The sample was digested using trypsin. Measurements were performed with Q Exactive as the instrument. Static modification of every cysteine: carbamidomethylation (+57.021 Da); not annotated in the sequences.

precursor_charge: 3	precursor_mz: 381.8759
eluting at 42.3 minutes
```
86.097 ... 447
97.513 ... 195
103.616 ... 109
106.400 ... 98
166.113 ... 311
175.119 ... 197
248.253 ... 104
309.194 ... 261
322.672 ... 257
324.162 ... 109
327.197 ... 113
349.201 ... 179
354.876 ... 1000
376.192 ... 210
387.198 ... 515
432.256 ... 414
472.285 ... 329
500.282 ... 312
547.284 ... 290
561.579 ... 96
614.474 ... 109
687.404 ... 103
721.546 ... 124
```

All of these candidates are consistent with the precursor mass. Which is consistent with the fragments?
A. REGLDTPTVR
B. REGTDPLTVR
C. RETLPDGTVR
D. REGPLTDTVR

Answer: C, RETLPDGTVR.

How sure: 99%
Interpreted peaks:
| m/z | ion |
|---|---|
| 86.097 | L/I immonium |
| 175.119 | y1 |
| 322.672 | y6++ |
| 376.192 | b7-H2O++ |
| 387.198 | b3 |
| 432.256 | y4 |
| 472.285 | a4 |
| 500.282 | b4 |
| 547.284 | y5 |